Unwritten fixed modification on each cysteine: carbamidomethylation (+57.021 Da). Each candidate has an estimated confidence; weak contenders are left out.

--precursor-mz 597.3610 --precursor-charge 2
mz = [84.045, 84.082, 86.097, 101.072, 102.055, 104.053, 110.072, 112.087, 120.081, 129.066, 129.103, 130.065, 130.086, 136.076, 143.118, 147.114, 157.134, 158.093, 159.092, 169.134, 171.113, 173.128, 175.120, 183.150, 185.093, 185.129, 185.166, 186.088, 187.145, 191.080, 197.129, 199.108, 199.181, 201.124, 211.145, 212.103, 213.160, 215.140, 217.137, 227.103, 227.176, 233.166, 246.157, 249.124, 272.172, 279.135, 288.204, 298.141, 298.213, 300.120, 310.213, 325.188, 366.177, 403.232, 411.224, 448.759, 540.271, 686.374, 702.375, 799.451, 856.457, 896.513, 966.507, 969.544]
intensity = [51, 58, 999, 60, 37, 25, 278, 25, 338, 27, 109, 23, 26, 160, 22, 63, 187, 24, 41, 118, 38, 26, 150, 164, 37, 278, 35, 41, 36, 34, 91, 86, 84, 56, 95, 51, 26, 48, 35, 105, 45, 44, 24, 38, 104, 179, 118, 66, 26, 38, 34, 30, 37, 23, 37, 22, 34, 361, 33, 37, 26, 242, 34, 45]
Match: ALLPLPEALEK
Reliability: 99%
Also possible: nothing close
PTMs: none; Intensity explained: 45%; Cleavages seen: 5 of 10; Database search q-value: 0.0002; Species: Streptomyces rimosus
Assigned peaks: 84.045 (imm. E-H2O); 84.082 (imm. K-NH3); 86.097 (imm. L/I); 102.055 (imm. E); 129.103 (y1-H2O); 130.086 (y1-NH3); 147.114 (y1); 157.134 (a2); 185.129 (b2); 298.141 (PEA internal); 298.213 (b3); 411.224 (LPEA internal); 448.759 (y8^2); 540.271 (PEALE internal); 686.374 (y6); 799.451 (y7); 896.513 (y8)

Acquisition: The sample analysed here came from Streptomyces rimosus subsp. rimosus. Sample details: material: cells. The peptides result from digestion with trypsin. Acquired on Q Exactive HF. Processing: isotope clusters collapsed and converted to charge 1; other peaks left as measured.